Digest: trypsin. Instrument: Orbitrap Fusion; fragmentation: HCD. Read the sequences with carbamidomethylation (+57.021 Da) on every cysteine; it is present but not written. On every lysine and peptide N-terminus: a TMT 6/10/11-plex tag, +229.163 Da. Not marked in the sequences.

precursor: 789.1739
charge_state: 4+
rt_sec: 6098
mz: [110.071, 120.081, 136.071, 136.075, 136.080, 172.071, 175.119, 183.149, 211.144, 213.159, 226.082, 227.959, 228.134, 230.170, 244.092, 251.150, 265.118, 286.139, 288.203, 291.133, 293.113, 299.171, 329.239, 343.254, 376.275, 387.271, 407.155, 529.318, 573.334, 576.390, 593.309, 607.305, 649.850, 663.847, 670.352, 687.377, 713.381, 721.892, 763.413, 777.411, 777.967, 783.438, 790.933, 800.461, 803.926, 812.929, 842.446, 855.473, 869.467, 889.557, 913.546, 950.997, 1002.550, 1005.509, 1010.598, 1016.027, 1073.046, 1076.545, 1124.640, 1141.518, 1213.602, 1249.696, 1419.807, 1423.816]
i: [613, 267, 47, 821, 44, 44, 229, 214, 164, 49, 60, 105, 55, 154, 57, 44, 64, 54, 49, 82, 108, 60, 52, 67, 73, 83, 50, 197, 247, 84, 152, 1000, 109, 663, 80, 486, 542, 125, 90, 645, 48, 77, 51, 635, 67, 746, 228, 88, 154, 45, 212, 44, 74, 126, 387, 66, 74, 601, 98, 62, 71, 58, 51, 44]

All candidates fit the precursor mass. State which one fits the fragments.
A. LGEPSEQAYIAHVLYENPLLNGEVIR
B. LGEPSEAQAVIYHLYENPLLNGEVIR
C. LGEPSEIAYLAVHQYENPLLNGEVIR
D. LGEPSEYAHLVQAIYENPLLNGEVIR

Choice D, LGEPSEYAHLVQAIYENPLLNGEVIR. b and y ions matched to peaks: 15 for A, 15 for B, 14 for C and 22 for D.

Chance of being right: 0.99
Peak labels:
b9^2 607.305
imm Y 136.075
b13^2 812.929
b10^2 663.847
b12^2 777.411
y7 800.461
imm H 110.071
b8 1076.545
b11^2 713.381
y6 687.377
y9 1010.598
y5 573.334
y1 175.119
b6 842.446
int. PL-CO 183.149
y8 913.546
b3 529.318
int. PL 211.144
b14^2 869.467
whole tag 230.170
b7 1005.509
int. EY 293.113
y10 1124.640
y3 387.271
y6-NH3 670.352
y7-NH3 783.438
b9 1213.602
b13-H2O^2 803.926
b1 343.254
int. EY-CO 265.118
int. EN-H2O 226.082
int. VQA 299.171
int. EN 244.092
int. VQ 228.134
int. GEV 286.139
int. YEN 407.155
y2 288.203
int. LV 213.159
int. NG 172.071
b15^2 950.997
int. HL 251.150